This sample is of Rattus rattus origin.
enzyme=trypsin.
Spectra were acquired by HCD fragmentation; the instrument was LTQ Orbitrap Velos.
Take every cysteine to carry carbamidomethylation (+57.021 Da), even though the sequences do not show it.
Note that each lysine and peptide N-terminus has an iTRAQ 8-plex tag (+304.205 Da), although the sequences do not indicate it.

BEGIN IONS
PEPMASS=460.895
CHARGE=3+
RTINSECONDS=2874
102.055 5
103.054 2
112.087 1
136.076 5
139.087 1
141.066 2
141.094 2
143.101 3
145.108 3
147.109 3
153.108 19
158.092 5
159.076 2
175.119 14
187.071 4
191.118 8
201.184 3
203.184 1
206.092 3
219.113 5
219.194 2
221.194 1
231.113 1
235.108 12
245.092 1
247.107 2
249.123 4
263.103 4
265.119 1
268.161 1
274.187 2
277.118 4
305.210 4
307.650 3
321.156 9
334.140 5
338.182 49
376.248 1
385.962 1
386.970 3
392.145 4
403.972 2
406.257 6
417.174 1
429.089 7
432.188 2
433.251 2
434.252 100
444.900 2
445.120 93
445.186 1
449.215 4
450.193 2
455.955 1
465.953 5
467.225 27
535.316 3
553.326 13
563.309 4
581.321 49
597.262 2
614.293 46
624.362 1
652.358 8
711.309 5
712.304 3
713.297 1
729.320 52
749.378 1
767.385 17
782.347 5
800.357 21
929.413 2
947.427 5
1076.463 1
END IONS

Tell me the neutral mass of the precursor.
First m/z − 1.00728, then × 3: 1379.663 Da.

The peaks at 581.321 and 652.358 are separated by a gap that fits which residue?
Subtraction gives 71.037, which matches the residue mass of alanine (A) (71.037).

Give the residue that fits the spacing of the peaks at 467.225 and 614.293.
That is a gap of 147.068, so it matches phenylalanine (F) (residue mass 147.068).

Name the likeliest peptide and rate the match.
EFADFEYR - 99%

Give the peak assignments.
y1 at 175.119; y2 at 338.182; y3 at 467.225; y4 at 614.293; y4(2+) at 307.650; y5 at 729.320; y6 at 800.357; y7 at 947.427; b1 at 434.252; b2 at 581.321; b3 at 652.358; b4 at 767.385; y1-NH3 at 158.092; y2-NH3 at 321.156; y3-H2O at 449.215; y4-NH3 at 597.262; y5-H2O at 711.309; y6-H2O at 782.347; y7-H2O at 929.413; b2-H2O at 563.309; b4-H2O at 749.378; a1 at 406.257; a2 at 553.326; a3 at 624.362; AD-CO internal at 159.076; AD internal at 187.071; FA-CO internal at 191.118; FA internal at 219.113; DF-CO internal at 235.108; FE-CO internal at 249.123; DF internal at 263.103; FE internal at 277.118; FAD internal at 334.140; DFE internal at 392.145; immonium E at 102.055; immonium R-NH3 at 112.087; immonium Y at 136.076; whole tag at 305.210; y5-H2O 13C at 712.304; y5-H2O 13C2 at 713.297

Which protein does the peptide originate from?
LSM14A mRNA processing body assembly factor (Lsm14a, A0A0G2JUK2, Rattus norvegicus), residues 449 to 456; it is shared, with other genes numbering 1.

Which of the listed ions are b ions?
b1, b2, b3 and b4.

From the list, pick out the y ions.
y1, y2, y3, y4, y5, y6 and y7.

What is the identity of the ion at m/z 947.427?
At m/z 947.427 the ion is y7, which denotes the last 7 residues (FADFEYR), charge 1+.